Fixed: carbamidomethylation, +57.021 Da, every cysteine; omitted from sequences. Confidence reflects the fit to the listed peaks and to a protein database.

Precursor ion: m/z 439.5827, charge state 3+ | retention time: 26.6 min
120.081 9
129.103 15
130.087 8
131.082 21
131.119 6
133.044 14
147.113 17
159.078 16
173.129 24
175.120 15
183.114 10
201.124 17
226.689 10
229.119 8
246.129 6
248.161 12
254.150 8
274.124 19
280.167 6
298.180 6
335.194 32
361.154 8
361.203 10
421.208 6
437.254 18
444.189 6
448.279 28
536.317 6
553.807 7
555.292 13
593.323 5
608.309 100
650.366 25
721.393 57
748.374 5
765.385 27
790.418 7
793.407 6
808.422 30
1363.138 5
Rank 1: LPSLLHTPSSHK (0.90)
Modified residues: none | Precursor error: +1.1 ppm | Matched intensity: 13% | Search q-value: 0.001 | Source protein: Nucleolar pre-ribosomal-associated protein 1 (URB1, O60287) | Location: 1345-1356 | Species: Homo sapiens
Explained peaks:
120.081 9 unknown
129.103 15 y1-H2O
130.087 8 y1-NH3
131.082 21 unknown
131.119 6 unknown
133.044 14 unknown
147.113 17 y1
159.078 16 unknown
173.129 24 unknown
175.120 15 unknown
183.114 10 unknown
201.124 17 unknown
226.689 10 unknown
229.119 8 unknown
246.129 6 unknown
248.161 12 unknown
254.150 8 unknown
274.124 19 unknown
280.167 6 b3-H2O
298.180 6 b3
335.194 32 unknown
361.154 8 unknown
361.203 10 unknown
421.208 6 unknown
437.254 18 unknown
444.189 6 unknown
448.279 28 unknown
536.317 6 unknown
553.807 7 y10^2
555.292 13 y5
593.323 5 y11-H2O^2
608.309 100 unknown
650.366 25 unknown
721.393 57 unknown
748.374 5 unknown
765.385 27 unknown
790.418 7 unknown
793.407 6 y7
808.422 30 unknown
1363.138 5 unknown

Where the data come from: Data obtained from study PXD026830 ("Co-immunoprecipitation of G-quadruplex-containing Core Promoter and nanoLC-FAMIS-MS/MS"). Biological source: Homo sapiens. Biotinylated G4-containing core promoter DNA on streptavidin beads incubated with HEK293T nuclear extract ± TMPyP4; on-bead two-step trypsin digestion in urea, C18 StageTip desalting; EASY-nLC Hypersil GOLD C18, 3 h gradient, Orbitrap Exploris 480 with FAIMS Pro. Sample conditions: strain: HEK293T; material: nuclear extract; extract: pull-down with biotinylated G4-containing core promoter DNA; treatment: vehicle (DMSO). Proteolysis: trypsin. Fragmentation: HCD; instrument: Orbitrap Exploris 480.